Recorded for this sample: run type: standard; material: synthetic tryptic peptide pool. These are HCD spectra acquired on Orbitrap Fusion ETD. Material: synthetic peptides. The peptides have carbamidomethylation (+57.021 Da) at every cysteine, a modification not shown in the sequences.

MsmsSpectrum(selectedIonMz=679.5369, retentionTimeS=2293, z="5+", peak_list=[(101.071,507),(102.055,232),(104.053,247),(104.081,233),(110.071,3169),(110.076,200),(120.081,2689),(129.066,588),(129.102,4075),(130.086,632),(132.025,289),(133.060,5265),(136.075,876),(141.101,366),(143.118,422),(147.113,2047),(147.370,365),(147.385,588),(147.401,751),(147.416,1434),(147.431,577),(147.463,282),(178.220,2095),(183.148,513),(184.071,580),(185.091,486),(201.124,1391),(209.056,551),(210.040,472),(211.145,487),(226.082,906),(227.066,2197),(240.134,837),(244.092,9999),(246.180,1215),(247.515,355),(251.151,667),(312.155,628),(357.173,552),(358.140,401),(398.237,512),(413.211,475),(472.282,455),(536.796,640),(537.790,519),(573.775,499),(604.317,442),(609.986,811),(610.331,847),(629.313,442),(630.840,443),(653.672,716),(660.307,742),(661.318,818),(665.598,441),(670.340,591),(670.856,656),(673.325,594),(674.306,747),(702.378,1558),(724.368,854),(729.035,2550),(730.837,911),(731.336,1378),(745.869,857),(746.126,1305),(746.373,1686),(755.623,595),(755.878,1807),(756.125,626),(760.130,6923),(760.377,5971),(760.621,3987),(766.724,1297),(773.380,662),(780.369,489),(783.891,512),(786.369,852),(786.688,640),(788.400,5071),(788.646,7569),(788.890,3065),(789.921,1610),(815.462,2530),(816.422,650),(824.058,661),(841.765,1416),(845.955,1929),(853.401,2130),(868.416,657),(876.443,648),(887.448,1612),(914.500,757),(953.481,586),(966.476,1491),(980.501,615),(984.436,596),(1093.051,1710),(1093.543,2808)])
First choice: DQLGSSFHSHLPEMHIFQTEEKIDNQVVK
Confidence: 99%
Monoisotopic mass: 3392.6459 Da | Explained intensity: 34% | Cleavages seen: 13 of 28 | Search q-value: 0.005 | Measured neutral mass: 3392.648 Da | Residues the ladder does not order: G4-H10, P12-E13, I16-E21, D24-V27
Annotated peaks:
- immonium Q, 101.071
- immonium E, 102.055
- immonium M, 104.053
- immonium H, 110.071
- immonium F, 120.081
- y1-H2O, 129.102
- y1-NH3, 130.086
- y1, 147.113
- b2-H2O, 226.082
- b2-NH3, 227.066
- b2, 244.092
- y2, 246.180
- b3, 357.173
- internal PEM, 358.140
- y8^2, 472.282
- y15^3, 609.986
- y15^3 13C, 610.331
- y16^3, 653.672
- y6, 702.378
- y18^3, 729.035
- y19^3, 766.724
- y7, 815.462
- y14^2, 845.955
- y18^2, 1093.051
- y28^3, 1093.543